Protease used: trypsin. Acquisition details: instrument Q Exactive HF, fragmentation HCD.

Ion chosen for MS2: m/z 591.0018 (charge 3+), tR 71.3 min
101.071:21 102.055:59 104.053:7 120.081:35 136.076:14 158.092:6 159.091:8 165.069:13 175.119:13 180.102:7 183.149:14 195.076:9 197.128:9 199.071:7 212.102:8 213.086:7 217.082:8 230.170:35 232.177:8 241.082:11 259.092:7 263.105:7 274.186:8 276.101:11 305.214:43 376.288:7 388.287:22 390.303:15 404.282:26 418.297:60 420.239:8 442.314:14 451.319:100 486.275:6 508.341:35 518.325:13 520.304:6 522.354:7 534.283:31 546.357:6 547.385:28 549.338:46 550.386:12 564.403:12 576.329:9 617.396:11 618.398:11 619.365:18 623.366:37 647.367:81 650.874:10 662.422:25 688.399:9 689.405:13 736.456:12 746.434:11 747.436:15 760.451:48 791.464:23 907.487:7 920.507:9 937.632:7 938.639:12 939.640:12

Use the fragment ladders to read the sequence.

Charge 3+ and m/z 591.0018 put the neutral mass of the precursor at 1769.984 Da.

y series | from C-terminus | start H2O + H+ (19.018):
y1 451.319: +432.301 = K(+304.21)
y2 508.341: +57.022 = G
y3 623.366: +115.025 = D
y4 736.456: +113.090 = L/I
From the last y ion up to MH+: 1034.53 = a stretch that the mass alone does not identify

b series from the N-terminal end, starting value H+ (1.007):
b1 420.239: +419.232 = D with the terminal +304.21
b(n) 534.283: +114.044 = perhaps N, or G + G
b(n) 647.367: +113.084 = L/I
b(n) 760.451: +113.084 = L/I
b(n) 907.487: +147.036 = M(+15.99)

Given the precursor mass, the b ion at 907.487 and the y ion at 736.456 break bonds that are 128.06 apart: Q

Combined: (+304.21)-D[gap 114.044]LLM(+15.99)QLDGK(+304.21). These steps give only the mass of each gap. L = Leu or Ile.

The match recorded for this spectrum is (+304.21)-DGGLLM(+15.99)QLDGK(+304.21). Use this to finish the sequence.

Gap 114.044 -> GG (114.043)
The whole peptide comes to 1769.984 Da, against 1769.984 measured.

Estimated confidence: secure
Peak annotations:
- y1+ +K(+304.21), 451.319
- y2+ +G, 508.341
- y3+ +D, 623.366
- y4+ +L, 736.456
- y8++, 619.365
- b1+ +(+304.21)-D, 420.239
- b3+ +GG, 534.283
- b4+ +L, 647.367
- b5+ +L, 760.451
- b6+ +M(+15.99), 907.487
- imm Q, 101.071
- imm M, 104.053
- intact tag, 305.214